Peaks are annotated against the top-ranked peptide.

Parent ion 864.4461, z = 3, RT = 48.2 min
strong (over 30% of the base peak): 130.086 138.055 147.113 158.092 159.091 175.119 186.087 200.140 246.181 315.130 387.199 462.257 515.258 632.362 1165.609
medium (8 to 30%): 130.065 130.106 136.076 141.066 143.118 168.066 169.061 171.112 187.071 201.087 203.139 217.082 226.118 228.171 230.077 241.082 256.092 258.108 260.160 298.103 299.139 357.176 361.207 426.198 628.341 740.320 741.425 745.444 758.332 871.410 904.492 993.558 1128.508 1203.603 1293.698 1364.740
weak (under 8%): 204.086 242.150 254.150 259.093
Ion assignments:
ion	m/z
y1+ +K	147.113
y2+ +V	246.181
y3+ +D	361.207
y4+ +T	462.257
y6+ +GI	632.362
y7+ +L	745.444
y9+ +TF	993.558
y11+ +GD	1165.609
y12+ +K	1293.698
y13+ +A	1364.740
b2+ +NA	186.087
b3+ +E	315.130
b7+	758.332
b8+ +I	871.410
b10+ +QE	1128.508
y1-NH3+	130.086
y2-H2O+	228.171
b2-NH3+	169.061
b3-NH3+	298.103
b7-H2O+	740.320
a2+	158.092
internal VA-CO	143.118
internal VA	171.112
internal KA	200.140
internal AE	201.087
internal DT	217.082
internal EE-H2O	241.082
internal IQ	242.150
internal QE	258.108
internal EE	259.093
internal QEV	357.176
Best candidate: NAEEDKAIQEVAKGDTFLGITDVK
Confidence: confident
Other candidates: none found
Mods: none
Chemical formula: C112H183N29O41
Calculated mass: 2590.3126 Da
Explained intensity: 66%
Bond coverage: 15 of 23
Residues the ladder does not order: N1-A2, E4-A7, Q9-E10, G14-D15, T16-F17, G19-I20

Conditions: Derived from Equus caballus. The sample: material: synovial fluid; health: osteoarthritis; extract: ProteoMiner low-abundance protein enrichment, on-bead tryptic digest. The proteins had been digested by trypsin. The measurements were made on Q Exactive.